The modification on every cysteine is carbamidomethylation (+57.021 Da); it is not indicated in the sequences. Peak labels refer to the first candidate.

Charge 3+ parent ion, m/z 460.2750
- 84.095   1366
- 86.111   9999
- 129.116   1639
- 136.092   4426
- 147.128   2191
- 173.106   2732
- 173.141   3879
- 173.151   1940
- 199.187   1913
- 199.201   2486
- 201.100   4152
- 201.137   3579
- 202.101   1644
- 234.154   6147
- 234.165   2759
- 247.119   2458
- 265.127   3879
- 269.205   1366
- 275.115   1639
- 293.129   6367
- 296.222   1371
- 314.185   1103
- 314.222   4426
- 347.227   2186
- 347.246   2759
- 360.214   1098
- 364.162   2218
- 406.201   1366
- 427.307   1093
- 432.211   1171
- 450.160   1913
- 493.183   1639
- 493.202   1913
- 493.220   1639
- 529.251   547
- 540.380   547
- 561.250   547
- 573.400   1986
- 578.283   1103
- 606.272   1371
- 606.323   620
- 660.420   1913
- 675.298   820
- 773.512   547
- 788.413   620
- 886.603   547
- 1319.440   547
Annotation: 347.23 = y3 | 573.40 = y5 | 660.42 = y6 | 773.51 = y7 | 886.60 = y8 | 364.16 = b3 | 493.20 = b4 | 606.27 = b5 | 788.41 = b7-H2O | 578.28 = a5
Assignment: AEYEILSLLISK
Match probability: 0.90
Other candidates: none
Modified residues: none
Monoisotopic mass: 1377.7755 Da
Bond coverage: 6 of 11

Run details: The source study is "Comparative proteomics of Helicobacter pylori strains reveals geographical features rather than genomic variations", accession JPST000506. The protein sample was treated with trypsin for digestion.